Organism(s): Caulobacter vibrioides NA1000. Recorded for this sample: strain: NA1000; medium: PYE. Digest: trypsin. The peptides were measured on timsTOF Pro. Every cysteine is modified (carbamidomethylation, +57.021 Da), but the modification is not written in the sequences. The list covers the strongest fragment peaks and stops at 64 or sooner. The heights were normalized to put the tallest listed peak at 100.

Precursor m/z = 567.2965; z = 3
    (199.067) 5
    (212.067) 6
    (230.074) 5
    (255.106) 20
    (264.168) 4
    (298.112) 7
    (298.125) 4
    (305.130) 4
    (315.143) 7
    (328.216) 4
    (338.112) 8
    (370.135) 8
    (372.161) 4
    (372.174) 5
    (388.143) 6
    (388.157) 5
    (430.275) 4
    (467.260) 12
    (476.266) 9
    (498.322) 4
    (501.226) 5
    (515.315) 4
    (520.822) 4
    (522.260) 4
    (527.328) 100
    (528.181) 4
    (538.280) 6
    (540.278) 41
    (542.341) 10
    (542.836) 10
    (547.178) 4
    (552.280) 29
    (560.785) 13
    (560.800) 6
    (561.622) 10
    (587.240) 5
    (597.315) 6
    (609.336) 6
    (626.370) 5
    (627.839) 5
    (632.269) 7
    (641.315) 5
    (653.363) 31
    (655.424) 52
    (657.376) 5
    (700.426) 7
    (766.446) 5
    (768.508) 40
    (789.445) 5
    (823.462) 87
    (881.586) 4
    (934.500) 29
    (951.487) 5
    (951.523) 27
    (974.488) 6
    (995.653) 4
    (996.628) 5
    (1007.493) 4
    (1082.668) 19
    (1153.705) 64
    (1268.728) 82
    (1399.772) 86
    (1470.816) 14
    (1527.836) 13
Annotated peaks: 430.275 y4 | 527.328 y5 +P | 264.168 y5++ | 655.424 y6 +K | 328.216 y6++ | 768.508 y7 +L | 881.586 y8 +L | 498.322 y9++ +N | 1082.668 y10 +S | 1153.705 y11 +A | 1268.728 y12 +D | 1399.772 y13 +M | 1470.816 y14 +A | 1527.836 y15 +G | 230.074 b3 +GDG | 547.178 b6 +AMD | 212.067 b3-H2O | 561.622 p-NH3+++ | 388.143 DASN internal
Best hit: GDGAMDASNLLKPALAR
Confidence: almost certain, 99%
Runners-up: -
Elemental formula: C71H122N22O24S
Bonds covered: 12 of 16
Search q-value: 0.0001
From protein: Chaperone protein ClpB (clpB, Q9A9T4)
Measured neutral mass: 1698.868 Da